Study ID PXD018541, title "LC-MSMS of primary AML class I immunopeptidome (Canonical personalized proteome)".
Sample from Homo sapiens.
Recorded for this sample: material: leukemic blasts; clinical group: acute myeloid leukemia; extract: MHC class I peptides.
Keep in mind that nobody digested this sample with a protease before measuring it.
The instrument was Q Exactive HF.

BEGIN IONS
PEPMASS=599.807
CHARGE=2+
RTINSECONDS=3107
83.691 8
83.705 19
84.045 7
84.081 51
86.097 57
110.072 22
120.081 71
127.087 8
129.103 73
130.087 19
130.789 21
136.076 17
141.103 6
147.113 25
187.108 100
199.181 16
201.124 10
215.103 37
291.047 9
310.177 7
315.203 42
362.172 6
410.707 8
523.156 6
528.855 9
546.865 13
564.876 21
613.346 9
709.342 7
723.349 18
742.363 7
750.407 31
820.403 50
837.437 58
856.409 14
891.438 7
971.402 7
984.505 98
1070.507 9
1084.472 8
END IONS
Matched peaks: 147.113 [y1] | 310.177 [y2] | 613.346 [y4] | 750.407 [y5] | 837.437 [y6] | 984.505 [y7] | 215.103 [b2] | 362.172 [b3] | 742.363 [b6] | 129.103 [y1-18] | 130.087 [y1-17] | 820.403 [y6-17] | 410.707 [y6-17^2] | 187.108 [a2] | 84.081 [imm(K-17)] | 110.072 [imm(H)] | 120.081 [imm(F)] | 136.076 [imm(Y)]
What it could be:
1. DVFSHRFYK, very likely
Modified residues: none
Explained intensity: 68%
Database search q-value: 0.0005
From protein: Ubiquitin carboxyl-terminal hydrolase 11 (USP11, P51784)
Residues: 544-552
Taxon: Homo sapiens
Order not fixed by the main ion series: D1-V2